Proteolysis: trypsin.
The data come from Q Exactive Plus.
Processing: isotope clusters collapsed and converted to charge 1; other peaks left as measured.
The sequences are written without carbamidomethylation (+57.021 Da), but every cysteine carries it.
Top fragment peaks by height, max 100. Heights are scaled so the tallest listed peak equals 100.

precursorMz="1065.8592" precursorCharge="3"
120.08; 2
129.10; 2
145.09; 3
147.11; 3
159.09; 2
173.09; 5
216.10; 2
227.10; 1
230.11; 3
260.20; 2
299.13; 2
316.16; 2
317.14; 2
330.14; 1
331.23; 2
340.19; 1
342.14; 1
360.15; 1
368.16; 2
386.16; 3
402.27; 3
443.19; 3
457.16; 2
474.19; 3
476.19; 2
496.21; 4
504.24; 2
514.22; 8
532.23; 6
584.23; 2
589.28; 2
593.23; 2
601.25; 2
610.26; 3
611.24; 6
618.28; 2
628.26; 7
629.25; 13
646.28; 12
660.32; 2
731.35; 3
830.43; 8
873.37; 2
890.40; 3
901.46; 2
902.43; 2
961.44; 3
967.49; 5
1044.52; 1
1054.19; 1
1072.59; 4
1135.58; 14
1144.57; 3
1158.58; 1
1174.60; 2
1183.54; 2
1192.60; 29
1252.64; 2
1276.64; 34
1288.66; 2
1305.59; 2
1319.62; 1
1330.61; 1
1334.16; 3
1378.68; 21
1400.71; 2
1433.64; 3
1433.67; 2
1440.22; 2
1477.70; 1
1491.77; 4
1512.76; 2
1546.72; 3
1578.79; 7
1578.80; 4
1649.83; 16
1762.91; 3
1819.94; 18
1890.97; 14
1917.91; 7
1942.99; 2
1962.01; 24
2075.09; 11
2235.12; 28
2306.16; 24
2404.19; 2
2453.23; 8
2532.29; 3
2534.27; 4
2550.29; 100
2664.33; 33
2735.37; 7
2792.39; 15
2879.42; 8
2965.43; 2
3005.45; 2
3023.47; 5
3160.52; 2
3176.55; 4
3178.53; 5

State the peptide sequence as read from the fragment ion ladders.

Precursor record: m/z 1065.8592 | charge 3+ | neutral mass 3194.556 Da.

The y series goes from the C-terminus, and its starting value is water plus a proton (19.018):
y1 147.11: +128.09 = K
y2 260.20: +113.09 = L/I
y3 331.23: +71.03 = A
y4 402.27: +71.04 = A
y? 830.43: +428.16 = a gap that this step does not resolve
y? 967.49: +137.06 = H
y? 1135.58: +168.09 = a gap, perhaps A + P
y? 1192.60: +57.02 = G
y? 1378.68: +186.08 = W
y? 1491.77: +113.09 = L/I
y? 1578.80: +87.03 = S
y? 1649.83: +71.03 = A
y? 1762.91: +113.08 = L/I
y? 1819.94: +57.03 = G
y? 1890.97: +71.03 = A
y? 1962.01: +71.04 = A
y? 2075.09: +113.08 = L/I
y? 2235.12: +160.03 = C(+57.02)
y? 2306.16: +71.04 = A
y? 2453.23: +147.07 = F
y? 2550.29: +97.06 = P
y? 2664.33: +114.04 = N
y? 2735.37: +71.04 = A
y? 2792.39: +57.02 = G
y? 2879.42: +87.03 = S
y? 3023.47: +144.05 = a gap, perhaps G + S
From the last y ion to the whole peptide (MH+): 172.09 = a gap, perhaps A + T

b series, N-terminal residue first, counted from a proton (1.007):
b2 173.09: +172.08 = a gap, perhaps A + T
b3 230.11: +57.02 = G
b4 317.14: +87.03 = S
b? 532.23: +215.09 = a gap, perhaps N + T, or Q + S
b? 646.28: +114.05 = N
b? 890.40: +244.12 = a gap, perhaps F + P, or L/I + M
b? 961.44: +71.04 = A
b? 1305.59: +344.15 = a gap that this step does not resolve
b? 1433.64: +128.05 = a gap, perhaps Q, or A + G
b? 1546.72: +113.08 = L/I

These singly charged ions give only part of the sequence: <172.08>GSSGANPFACLAAGLASLWG<168.09>H<428.16>AALK. Mass does not tell L from I, so L stands for either.

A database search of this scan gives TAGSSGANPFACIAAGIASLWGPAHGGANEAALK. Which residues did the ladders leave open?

TA weighs 172.085, for the gap of 172.08.
PA weighs 168.090, for the gap of 168.09.
GGANE weighs 428.166, for the gap of 428.16.
The whole peptide comes to 3194.557 Da, against 3194.556 measured.

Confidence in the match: near certain, 99%
Fragment matches: y1 (147.11); y2 (260.20); y3 (331.23); y4 (402.27); y9 (830.43); y10 (967.49); y12 (1135.58); y13 (1192.60); y14 (1378.68); y15 (1491.77); y16 (1578.80); y17 (1649.83); y18 (1762.91); y19 (1819.94); y20 (1890.97); y21 (1962.01); y22 (2075.09); y23 (2235.12); y24 (2306.16); y25 (2453.23); y26 (2550.29); y27 (2664.33); y28 (2735.37); y29 (2792.39); y30 (2879.42); y30(2+) (1440.22); y32 (3023.47); b2 (173.09); b3 (230.11); b4 (317.14); b7 (532.23); b8 (646.28); b10 (890.40); b11 (961.44); b14 (1305.59); b16 (1433.64); b17 (1546.72); y13-H2O (1174.60); y24-H2O(2+) (1144.57); y26-H2O (2532.29); y32-H2O (3005.45); b4-H2O (299.13); b5-H2O (386.16); b6-H2O (443.19); b7-H2O (514.22); b8-H2O (628.26); b8-NH3 (629.25); b10-NH3 (873.37); a2 (145.09); a7 (504.24); a8 (618.28); AGS internal (216.10); PFA internal (316.16); SGAN internal (330.14); PFAC internal (476.19); PFACI internal (589.28); PFACIA internal (660.32); imm. F (120.08); imm. W (159.09)